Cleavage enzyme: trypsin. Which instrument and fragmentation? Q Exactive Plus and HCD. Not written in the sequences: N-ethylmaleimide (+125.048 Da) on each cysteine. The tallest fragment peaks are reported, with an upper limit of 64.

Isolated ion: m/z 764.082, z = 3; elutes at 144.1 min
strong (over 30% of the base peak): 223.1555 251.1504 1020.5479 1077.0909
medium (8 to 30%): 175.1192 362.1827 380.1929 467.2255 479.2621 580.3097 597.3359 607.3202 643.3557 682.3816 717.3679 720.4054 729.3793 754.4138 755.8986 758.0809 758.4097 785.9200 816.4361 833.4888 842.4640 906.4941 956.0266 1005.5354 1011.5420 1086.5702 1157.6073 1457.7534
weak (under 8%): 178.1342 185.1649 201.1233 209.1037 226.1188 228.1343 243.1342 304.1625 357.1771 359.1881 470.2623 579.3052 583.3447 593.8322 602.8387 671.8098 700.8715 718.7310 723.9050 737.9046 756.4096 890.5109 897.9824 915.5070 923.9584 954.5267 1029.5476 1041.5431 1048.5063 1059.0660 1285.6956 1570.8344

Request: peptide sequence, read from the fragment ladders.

The precursor ion at m/z 764.082 carries charge 3+, so its neutral mass is 2289.224 Da.

With water plus a proton (19.018) as the starting point, the y ladder from the C-terminus reads:
y1 175.1192: +156.1014 = R
y2 304.1625: +129.0433 = E
y3 467.2255: +163.0630 = Y
y4 580.3097: +113.0842 = L/I
y5 717.3679: +137.0582 = H
y6 816.4361: +99.0682 = V
y7 915.5070: +99.0709 = V
y8 1029.5476: +114.0406 = N
y9 1086.5702: +57.0226 = G
y10 1157.6073: +71.0371 = A
y11 1285.6956: +128.0883 = K
y13 1457.7534: +172.0578 = possibly D + G (order not shown)
y14 1570.8344: +113.0810 = L/I
Interval from the last y ion to the full peptide (MH+): 719.40 = unidentified residues

b ladder, read from the N-terminal end, beginning with a proton (1.007):
b2 251.1504: +250.1431 = possibly H + L/I (order not shown)
b3 380.1929: +129.0425 = E
b4 479.2621: +99.0692 = V
b5 607.3202: +128.0581 = Q
b6 720.4054: +113.0852 = L/I
b7 833.4888: +113.0834 = L/I
b8 890.5109: +57.0221 = G
b9 1005.5354: +115.0245 = D

These singly charged ions give only part of the sequence: [gap 250.1431]EVQLLGDKAGNVVHLYER. Mass does not tell L from I, so L stands for either.

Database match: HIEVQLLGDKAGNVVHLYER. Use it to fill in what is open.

250.1431: HI, 250.143 by calculation
Peptide mass: 2289.223 Da (calculated).

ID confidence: very strong
Fragment matches: 175.12 [y(1)], 223.16 [a(2)], 228.13 [VQ internal], 243.13 [IE internal], 251.15 [b(2)], 304.16 [y(2)], 357.18 [EVQ internal], 359.19 [y(5)^2], 362.18 [b(3)-H2O], 380.19 [b(3)], 467.23 [y(3)], 470.26 [IEVQ internal], 479.26 [b(4)], 579.31 [y(10)^2], 580.31 [y(4)], 593.83 [b(11)-H2O^2], 602.84 [b(11)^2], 607.32 [b(5)], 643.36 [y(11)^2], 700.87 [y(12)^2], 717.37 [y(5)], 720.41 [b(6)], 729.38 [y(13)^2], 737.90 [b(14)^2], 758.08 [prec-H2O^3], 758.41 [prec-NH3^3], 785.92 [y(14)^2], 816.44 [y(6)], 833.49 [b(7)], 842.46 [y(15)^2], 890.51 [b(8)], 897.98 [y(16)-NH3^2], 906.49 [y(16)^2], 915.51 [y(7)], 956.03 [y(17)^2], 1005.54 [b(9)], 1011.54 [y(8)-H2O], 1020.55 [y(18)^2], 1029.55 [y(8)], 1077.09 [y(19)^2], 1086.57 [y(9)], 1157.61 [y(10)], 1285.70 [y(11)], 1457.75 [y(13)], 1570.83 [y(14)]